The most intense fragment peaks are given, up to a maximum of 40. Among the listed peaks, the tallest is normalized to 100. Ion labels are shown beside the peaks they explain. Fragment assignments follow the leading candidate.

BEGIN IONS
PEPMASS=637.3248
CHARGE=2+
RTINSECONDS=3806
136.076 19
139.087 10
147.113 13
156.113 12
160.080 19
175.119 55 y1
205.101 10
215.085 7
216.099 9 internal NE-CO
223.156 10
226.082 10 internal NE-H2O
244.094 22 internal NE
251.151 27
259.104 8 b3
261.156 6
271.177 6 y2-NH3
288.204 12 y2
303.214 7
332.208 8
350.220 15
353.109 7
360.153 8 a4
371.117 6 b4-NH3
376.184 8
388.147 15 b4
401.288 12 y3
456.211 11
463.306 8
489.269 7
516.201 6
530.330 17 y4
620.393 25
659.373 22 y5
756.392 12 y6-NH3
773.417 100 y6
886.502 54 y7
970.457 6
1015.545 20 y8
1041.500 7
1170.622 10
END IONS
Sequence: GSNEINEELLR (0.99)
Modifications: none; Molecular formula: C52H88N16O21; Calculated monoisotopic mass: 1272.6310 Da; Precursor error: +3.2 ppm; Share of listed intensity explained: 60%; Cleavages seen: 8 of 10; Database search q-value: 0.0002; Order taken from the database: G1-N3

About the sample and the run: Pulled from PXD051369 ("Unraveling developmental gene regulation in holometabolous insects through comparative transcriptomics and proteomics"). Sample from Bombyx mori. Recorded for this sample: material: whole animal; time: pupa, day 3 post-pupation; stage: pupa. Proteins were proteolysed with trypsin. Instrument = Orbitrap Exploris 480; fragmentation = HCD.